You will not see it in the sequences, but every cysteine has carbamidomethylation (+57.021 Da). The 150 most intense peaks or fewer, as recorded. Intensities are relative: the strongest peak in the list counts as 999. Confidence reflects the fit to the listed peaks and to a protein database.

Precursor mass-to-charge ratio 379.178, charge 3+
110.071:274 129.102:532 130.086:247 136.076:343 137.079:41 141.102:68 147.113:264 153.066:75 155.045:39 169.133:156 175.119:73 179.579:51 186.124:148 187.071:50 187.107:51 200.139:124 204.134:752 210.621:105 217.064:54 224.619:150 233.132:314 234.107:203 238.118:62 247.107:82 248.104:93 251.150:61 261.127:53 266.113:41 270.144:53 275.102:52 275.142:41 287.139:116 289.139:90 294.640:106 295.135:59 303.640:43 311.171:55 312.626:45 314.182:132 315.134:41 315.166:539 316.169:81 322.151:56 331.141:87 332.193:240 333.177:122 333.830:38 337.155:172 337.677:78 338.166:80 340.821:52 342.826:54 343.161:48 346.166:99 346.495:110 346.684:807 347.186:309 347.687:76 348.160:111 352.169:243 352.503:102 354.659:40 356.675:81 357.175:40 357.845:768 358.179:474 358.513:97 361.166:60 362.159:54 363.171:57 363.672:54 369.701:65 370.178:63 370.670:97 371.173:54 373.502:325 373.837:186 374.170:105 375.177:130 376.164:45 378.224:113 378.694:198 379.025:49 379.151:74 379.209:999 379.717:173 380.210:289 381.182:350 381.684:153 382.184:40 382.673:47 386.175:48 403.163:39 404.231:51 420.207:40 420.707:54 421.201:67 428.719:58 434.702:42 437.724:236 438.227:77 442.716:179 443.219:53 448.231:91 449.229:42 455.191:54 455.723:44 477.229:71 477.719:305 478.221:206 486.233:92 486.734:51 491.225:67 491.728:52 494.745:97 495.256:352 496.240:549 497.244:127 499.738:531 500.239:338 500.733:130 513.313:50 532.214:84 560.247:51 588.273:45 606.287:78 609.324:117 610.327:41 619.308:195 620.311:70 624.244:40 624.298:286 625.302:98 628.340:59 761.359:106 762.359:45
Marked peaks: y1 147.113; y2 204.134; y3 332.193; y4 495.256; y5 624.298; y6 761.359; y6^2+ 381.182; y7^2+ 437.724; y8^2+ 494.745; y1-H2O 129.102; y1-NH3 130.086; y2-H2O 186.124; y2-NH3 187.107; y3-H2O 314.182; y3-NH3 315.166; y5-H2O 606.287; y7-H2O^2+ 428.719; y8-NH3^2+ 486.233; b3-CH4SO 311.171; b4-CH4SO 448.231; b4-NH3^2+ 248.104; b5-NH3 624.244; b5-NH3^2+ 312.626; precursor-CH4SO^3+ 357.845; precursor-NH3^3+ 373.502; imm(H) 110.071; imm(Y) 136.076; imm(Y) M+1 137.079; y3-NH3 M+1 316.169; precursor-CH4SO^3+ M+1 358.179; precursor-CH4SO^3+ M+2 358.513; precursor-NH3^3+ M+1 373.837; precursor-NH3^3+ M+2 374.170; y6^2+ M+1 381.684; y6^2+ M+2 382.184; y7^2+ M+1 438.227; y8-NH3^2+ M+1 486.734; y5 M+1 625.302; y6 M+1 762.359
ID: M[Oxidation]NLHEYQGK [confident, 99%]
PTMs: oxidation on M1
Elemental formula: C48H74N14O16S
Explained intensity: 41%
Bond coverage: 8 of 8
Neutral mass: 1134.512 Da
Order not shown by the fragments: none

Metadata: The sample: material: biological traces on historical clothing; extract: SDS-PAGE single band, trypsin digest. The proteins underwent trypsin digestion. Acquired on Orbitrap Astral.